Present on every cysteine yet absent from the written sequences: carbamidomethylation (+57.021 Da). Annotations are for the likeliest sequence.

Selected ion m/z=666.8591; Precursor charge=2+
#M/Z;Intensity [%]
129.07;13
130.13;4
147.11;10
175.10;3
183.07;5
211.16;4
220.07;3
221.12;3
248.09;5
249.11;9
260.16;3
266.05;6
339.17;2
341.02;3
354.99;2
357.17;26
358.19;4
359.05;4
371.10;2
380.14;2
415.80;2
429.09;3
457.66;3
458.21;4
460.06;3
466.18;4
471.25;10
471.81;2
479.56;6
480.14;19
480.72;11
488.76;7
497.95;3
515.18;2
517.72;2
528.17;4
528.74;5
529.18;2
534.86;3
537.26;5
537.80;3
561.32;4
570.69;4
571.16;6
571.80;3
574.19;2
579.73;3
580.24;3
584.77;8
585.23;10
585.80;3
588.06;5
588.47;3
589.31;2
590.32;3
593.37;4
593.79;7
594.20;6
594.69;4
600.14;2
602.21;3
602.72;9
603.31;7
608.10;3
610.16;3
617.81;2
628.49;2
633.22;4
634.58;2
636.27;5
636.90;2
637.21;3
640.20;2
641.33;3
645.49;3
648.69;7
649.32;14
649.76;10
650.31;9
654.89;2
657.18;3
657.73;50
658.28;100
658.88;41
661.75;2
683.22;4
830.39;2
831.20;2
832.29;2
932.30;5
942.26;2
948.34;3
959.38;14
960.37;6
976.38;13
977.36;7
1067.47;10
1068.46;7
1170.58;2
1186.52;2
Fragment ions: 147.11: y1, 260.16: y2, 357.17: y3, 1067.47: y9, 602.72: y10²⁺, 266.05: b2, 380.14: b3, 976.38: b8, 129.07: y1-H2O, 339.17: y3-H2O, 248.09: b2-H2O, 249.11: b2-NH3, 633.22: b5-NH3, 830.39: b7-H2O, 959.38: b8-NH3, 466.18: a4, 658.28: parent-H2O²⁺, 358.19: y3 isotope, 960.37: b8-NH3 isotope, 977.36: b8 isotope, 1068.46: y9 isotope
Best match: QHNNRPTQPLK (0.98)
Molecular formula: C56H93N21O17
Precursor mass error: -1.6 ppm
Bond coverage: 6 of 10
From protein: Carbonic anhydrase 1 (CA1, P00915)
Organism: Homo sapiens
Neutral mass: 1331.704 Da
Residues the ladder does not order: N4-Q8

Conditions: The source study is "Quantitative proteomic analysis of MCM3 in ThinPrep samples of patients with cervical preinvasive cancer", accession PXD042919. Sample: Homo sapiens. Experimental condition: material: cervical cytology cells (ThinPrep liquid-based sample); method: Orbitrap Fusion Lumos, DDA. The proteins underwent trypsin digestion. Fragment tolerance: 0.5 m/z.